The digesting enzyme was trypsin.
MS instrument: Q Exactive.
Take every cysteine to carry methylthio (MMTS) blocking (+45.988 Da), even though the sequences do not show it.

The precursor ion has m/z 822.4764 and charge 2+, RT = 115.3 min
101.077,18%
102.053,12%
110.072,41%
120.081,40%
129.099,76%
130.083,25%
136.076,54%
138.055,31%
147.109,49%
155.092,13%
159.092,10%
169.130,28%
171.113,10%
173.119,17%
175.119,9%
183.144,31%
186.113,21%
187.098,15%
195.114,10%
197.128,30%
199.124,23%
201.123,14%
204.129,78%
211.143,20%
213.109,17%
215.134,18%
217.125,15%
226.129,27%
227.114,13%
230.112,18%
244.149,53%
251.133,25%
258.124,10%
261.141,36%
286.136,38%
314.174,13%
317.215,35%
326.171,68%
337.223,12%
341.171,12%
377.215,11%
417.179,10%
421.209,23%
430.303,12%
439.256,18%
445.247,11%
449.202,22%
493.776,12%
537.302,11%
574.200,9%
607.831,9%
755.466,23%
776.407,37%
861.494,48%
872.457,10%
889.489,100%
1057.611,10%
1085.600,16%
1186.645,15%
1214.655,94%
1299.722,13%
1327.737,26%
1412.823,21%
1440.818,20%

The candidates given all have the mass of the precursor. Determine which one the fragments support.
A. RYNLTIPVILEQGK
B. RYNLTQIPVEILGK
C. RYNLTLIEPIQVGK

Candidate B. The matched b and y ions number 1 for A, 12 for B and 1 for C.

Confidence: 99%
Interpreted peaks: 136.076: Y immonium | 317.215: y3 | 326.171: PVE internal | 430.303: y4 | 439.256: IPVE internal | 445.247: b7^2 | 493.776: b8^2 | 607.831: b10^2 | 755.466: y7 | 776.407: b6 | 861.494: a7 | 872.457: b7-NH3 | 889.489: b7 | 1057.611: a9 | 1085.600: b9 | 1214.655: b10 | 1327.737: b11 | 1412.823: a12 | 1440.818: b12